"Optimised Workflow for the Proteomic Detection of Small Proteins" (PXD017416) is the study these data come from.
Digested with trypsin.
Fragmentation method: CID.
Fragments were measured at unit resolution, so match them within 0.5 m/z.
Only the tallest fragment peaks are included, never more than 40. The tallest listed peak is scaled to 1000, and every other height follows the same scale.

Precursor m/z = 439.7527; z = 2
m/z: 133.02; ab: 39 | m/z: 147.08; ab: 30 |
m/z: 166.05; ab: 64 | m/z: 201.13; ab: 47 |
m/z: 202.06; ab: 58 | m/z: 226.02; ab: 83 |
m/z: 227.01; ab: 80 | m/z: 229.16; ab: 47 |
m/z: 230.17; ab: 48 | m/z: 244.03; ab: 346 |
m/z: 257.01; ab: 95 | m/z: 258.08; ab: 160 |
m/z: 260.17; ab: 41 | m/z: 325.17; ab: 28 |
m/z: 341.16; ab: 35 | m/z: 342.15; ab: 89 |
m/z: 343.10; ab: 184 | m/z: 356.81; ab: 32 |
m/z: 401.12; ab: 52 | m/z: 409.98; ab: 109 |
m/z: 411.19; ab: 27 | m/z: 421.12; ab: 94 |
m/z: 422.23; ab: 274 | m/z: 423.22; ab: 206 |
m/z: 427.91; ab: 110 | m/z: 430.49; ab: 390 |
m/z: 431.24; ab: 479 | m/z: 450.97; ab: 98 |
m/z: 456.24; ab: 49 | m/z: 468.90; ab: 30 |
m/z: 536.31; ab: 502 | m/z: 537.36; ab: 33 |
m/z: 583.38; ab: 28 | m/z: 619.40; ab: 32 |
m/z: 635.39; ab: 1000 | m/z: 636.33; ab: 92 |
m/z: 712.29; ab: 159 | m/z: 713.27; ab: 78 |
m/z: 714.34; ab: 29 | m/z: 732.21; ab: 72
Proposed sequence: DQVLYLK, high, 99%
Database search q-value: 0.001
What each peak is: y1 at 147.08; b2-H2O at 226.02; b2 at 244.03; y2 at 260.17; b3-H2O at 325.17; b3 at 343.10; y3 at 423.22; precursor-H2O 2+ at 430.49; b4 at 456.24; y4 at 536.31; y4 isotope at 537.36; b5 at 619.40; y5 at 635.39; y5 isotope at 636.33; b6 at 732.21